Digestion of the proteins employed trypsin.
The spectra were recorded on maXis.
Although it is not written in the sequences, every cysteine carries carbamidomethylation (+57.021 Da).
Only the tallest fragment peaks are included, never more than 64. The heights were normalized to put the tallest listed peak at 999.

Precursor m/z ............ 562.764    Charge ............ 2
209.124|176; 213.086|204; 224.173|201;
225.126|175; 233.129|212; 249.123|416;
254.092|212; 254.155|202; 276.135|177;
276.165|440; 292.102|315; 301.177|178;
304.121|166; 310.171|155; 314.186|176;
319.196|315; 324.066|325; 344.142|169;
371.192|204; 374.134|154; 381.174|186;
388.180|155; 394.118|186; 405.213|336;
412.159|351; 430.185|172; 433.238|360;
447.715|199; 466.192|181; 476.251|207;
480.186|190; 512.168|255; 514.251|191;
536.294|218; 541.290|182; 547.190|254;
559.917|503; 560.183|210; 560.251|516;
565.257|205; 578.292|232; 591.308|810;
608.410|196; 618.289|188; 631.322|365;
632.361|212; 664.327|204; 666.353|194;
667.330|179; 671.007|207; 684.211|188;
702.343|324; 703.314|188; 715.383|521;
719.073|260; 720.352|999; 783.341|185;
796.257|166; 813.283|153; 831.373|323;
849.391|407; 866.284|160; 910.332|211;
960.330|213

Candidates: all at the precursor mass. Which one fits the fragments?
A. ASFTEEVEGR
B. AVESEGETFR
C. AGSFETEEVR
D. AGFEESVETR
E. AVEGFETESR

D.

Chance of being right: 99%
Assignments:
276.17  y2+ +TR
405.21  y3+ +E
591.31  y5+ +SV
720.35  y6+ +E
849.39  y7+ +E
276.14  b3+ +AGF
388.18  y3-NH3+
702.34  y6-H2O+
703.31  y6-NH3+
831.37  y7-H2O+